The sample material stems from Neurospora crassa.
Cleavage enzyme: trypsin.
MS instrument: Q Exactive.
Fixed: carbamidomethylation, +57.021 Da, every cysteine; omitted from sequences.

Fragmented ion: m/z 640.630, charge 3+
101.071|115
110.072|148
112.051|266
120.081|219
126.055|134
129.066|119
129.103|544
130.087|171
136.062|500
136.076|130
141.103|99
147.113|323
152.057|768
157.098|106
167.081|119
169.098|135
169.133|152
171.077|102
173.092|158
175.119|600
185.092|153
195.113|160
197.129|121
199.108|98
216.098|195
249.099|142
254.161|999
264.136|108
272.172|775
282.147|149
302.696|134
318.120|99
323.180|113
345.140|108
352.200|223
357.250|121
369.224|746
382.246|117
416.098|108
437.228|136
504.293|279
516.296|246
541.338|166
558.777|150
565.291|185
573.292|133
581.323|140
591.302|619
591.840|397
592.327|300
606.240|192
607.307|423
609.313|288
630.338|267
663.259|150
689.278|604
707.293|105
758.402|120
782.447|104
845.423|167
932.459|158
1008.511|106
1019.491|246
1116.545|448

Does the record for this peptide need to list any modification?
Affirmative: phosphorylation on S3.

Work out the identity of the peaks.
101.071 [imm Q] | 120.081 [imm F] | 157.098 [internal-PS-CO] | 167.081 [internal-PS-H2O] | 173.092 [internal-AT] | 175.119 [y1] | 185.092 [internal-PS] | 195.113 [internal-PP] | 199.108 [internal-TP] | 216.098 [internal-SQ] | 254.161 [b2] | 264.136 [internal-PPS-H2O] | 272.172 [y2] | 282.147 [internal-PPS] | 323.180 [b3-H3PO4] | 345.140 [b6-H2O(2+)] | 352.200 [y3-NH3] | 369.224 [y3] | 437.228 [b4-H3PO4] | 516.296 [y4] | 558.777 [y10(2+)] | 606.240 [b5] | 607.307 [y11(2+)] | 609.313 [b6-H3PO4] | 630.338 [y5] | 689.278 [b6-H2O] | 707.293 [b6] | 758.402 [y6] | 845.423 [y7] | 932.459 [y8] | 1019.491 [y9] | 1116.545 [y10]

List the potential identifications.
RPS(ph)NATPPSSSQNFPPR (confidence 99%)